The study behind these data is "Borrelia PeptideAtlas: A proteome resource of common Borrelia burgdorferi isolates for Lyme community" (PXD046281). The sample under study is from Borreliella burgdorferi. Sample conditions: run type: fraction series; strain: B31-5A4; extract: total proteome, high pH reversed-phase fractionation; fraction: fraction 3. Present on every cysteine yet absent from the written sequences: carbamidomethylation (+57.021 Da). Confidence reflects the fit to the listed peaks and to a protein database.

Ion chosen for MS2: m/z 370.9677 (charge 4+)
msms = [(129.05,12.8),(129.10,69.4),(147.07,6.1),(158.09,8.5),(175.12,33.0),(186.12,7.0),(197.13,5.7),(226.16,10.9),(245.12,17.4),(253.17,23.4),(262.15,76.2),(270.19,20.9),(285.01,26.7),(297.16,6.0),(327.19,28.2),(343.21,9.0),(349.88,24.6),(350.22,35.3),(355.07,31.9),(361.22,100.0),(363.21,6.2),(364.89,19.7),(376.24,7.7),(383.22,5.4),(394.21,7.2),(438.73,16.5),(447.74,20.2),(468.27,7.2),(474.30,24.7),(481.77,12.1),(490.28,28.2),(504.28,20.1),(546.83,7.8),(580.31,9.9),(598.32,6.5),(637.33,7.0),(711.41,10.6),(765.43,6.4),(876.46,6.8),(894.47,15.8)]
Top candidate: (pyro)-EGKPKDKEILVSR
Posterior probability: 99%
Mods: cyclisation to pyroglutamate on the N-terminus
Theoretical neutral mass: 1479.8409 Da
Error: +0.5 ppm
Measured neutral mass: 1479.842 Da
Residues whose order the peaks leave open: E1-K3, K5-D6
Assigned peaks: 175.12: y1+, 262.15: y2+, 361.22: y3+, 474.30: y4+, 297.16: b3+, 394.21: b4+, 637.33: b6+, 765.43: b7+, 383.22: b7++, 894.47: b8+, 447.74: b8++, 504.28: b9++, 158.09: y1-NH3+, 245.12: y2-NH3+, 343.21: y3-H2O+, 876.46: b8-H2O+, 438.73: b8-H2O++, 186.12: internal GK, 226.16: internal KP, 598.32: internal PKDKE, 711.41: internal PKDKEI